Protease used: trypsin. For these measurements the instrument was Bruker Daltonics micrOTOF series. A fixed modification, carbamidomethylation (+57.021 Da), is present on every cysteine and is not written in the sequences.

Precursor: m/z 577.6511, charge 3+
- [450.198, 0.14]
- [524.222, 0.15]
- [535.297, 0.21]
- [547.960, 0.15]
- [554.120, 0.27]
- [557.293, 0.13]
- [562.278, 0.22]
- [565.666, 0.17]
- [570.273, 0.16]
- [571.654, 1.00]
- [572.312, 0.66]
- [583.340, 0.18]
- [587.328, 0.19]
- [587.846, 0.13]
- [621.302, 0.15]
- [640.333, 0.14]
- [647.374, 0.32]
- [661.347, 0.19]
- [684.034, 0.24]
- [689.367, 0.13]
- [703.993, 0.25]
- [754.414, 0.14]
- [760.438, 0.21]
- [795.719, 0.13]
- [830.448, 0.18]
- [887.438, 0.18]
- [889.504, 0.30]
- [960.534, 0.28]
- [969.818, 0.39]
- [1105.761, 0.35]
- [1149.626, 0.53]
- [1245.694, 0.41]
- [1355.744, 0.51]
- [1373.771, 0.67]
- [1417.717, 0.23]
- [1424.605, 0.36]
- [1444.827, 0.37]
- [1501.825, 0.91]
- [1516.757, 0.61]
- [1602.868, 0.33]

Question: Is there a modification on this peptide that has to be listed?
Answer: None to report.

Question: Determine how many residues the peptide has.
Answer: Peptide length = 18 residues.

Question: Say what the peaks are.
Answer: 647.374 = y6, 889.504 = y8 +EI, 960.534 = y9 +A, 587.846 = y11++ +TL, 1245.694 = y12 +A, 1373.771 = y13 +Q, 1444.827 = y14 +A, 1501.825 = y15 +G, 1602.868 = y16 +T, 830.448 = y17++ +G, 1355.744 = y13-H2O, 571.654 = precursor-H2O+++

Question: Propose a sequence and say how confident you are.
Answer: AGTGAQATLAEITVKDGK - confident, 99%

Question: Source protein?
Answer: TRASH domain-containing protein (P43SY_000639, A0AAD5QCA2, Pythium insidiosum), residues 76 to 93.

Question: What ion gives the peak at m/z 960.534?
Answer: That peak, m/z 960.534, is y9: the last 9 residues (AEITVKDGK), charge 1+.

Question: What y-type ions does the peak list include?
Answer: y6, y8, y9, y11, y12, y13, y14, y15, y16 and y17.